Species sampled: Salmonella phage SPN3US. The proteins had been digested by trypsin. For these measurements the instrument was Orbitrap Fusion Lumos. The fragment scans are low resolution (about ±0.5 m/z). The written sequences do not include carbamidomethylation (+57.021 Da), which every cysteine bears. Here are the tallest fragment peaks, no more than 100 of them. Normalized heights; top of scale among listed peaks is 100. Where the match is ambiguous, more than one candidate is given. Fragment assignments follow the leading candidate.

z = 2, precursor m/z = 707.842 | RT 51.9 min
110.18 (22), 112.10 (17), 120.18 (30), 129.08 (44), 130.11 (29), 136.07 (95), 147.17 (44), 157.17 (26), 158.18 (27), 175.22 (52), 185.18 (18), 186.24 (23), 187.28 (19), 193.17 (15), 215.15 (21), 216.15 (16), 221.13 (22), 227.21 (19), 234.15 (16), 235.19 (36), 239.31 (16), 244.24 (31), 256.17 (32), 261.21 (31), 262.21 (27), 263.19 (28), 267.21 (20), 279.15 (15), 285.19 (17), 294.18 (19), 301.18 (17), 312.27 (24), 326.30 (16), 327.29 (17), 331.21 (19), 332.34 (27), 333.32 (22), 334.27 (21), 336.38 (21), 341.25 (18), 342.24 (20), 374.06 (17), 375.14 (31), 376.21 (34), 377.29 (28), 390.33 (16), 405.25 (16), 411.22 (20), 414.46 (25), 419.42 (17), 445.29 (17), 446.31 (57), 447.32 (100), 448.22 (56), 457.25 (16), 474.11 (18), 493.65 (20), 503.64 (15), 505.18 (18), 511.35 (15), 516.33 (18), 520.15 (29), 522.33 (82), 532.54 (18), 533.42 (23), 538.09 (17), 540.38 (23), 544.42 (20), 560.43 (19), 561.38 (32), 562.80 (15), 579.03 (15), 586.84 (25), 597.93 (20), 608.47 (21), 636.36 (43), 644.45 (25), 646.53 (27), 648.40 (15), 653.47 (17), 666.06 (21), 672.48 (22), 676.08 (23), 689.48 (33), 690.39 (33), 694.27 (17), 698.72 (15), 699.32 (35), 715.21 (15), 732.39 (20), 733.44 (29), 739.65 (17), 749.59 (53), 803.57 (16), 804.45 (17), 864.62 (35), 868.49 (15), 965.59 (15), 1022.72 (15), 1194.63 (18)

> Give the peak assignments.
110.18 (imm. H), 157.17 (y1-H2O), 158.18 (y1-NH3), 175.22 (y1), 193.17 (a2), 221.13 (b2), 294.18 (y2-H2O), 312.27 (y2), 336.38 (b3), 375.14 (b4-H2O or y6++), 522.33 (y4), 540.38 (y10++), 597.93 (y11++), 636.36 (y5), 648.40 (b7-H2O), 699.32 (precursor-H2O++), 749.59 (y6), 864.62 (y7), 965.59 (y8), 1022.72 (y9), 1194.63 (y11)

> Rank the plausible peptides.
YGDGGTDINPLHR - 99%